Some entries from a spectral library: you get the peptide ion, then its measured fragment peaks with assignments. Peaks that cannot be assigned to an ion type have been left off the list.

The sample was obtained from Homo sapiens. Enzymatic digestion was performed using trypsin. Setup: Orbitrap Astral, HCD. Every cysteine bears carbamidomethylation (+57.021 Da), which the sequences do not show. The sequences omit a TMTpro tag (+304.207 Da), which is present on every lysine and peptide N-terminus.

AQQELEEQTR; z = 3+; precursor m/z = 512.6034
1. 158.093 154 y1-17
2. 175.118 381 y1
3. 240.097 278 int. QE-18
4. 243.134 97 int. EL
5. 258.108 104 int. QE
6. 259.139 106 y2-17
7. 276.164 169 y2
8. 305.214 312 cleaved tag
9. 348.257 192 a1
10. 376.250 1000 b1
11. 404.224 195 y3
12. 504.310 826 b2
13. 515.260 94 y4-18
14. 533.267 480 y4
15. 632.370 431 b3
16. 644.299 166 y5-18
17. 662.311 922 y5
18. 744.383 103 b4-17
19. 757.381 148 y6-18
20. 761.411 463 b4
21. 775.392 693 y6
22. 886.420 90 y7-18
23. 904.436 139 y7
Certainty: high

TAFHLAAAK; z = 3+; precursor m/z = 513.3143
1. 110.071 1000 H immonium
2. 120.080 78 F immonium
3. 143.082 20 int. AA
4. 251.151 22 int. HL
5. 378.267 25 a1
6. 381.216 325 b4(2+)
7. 406.263 24 b1
8. 428.751 29 b5-18(2+)
9. 437.759 72 b5(2+)
10. 451.319 155 y1
11. 473.276 121 b6(2+)
12. 477.300 146 b2
13. 522.358 171 y2
14. 593.393 185 y3
15. 596.371 72 a3
16. 606.361 24 b3-18
17. 624.366 804 b3
18. 664.430 291 y4
19. 733.432 26 a4
20. 761.431 100 b4
21. 777.514 54 y5
22. 874.512 28 b5
Certainty: high

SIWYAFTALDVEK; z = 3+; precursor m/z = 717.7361
1. 120.080 1000 F immonium
2. 136.075 790 Y immonium
3. 159.093 218 W immonium
4. 305.214 273 cleaved tag
5. 451.322 823 y1
6. 505.328 289 b2
7. 580.362 392 y2
8. 691.408 584 b3
9. 712.064 418 p-17(3+)
10. 794.461 493 y4
11. 880.473 279 y12(2+)
12. 897.512 193 a5
13. 907.539 290 y5
14. 925.510 774 b5
Certainty: high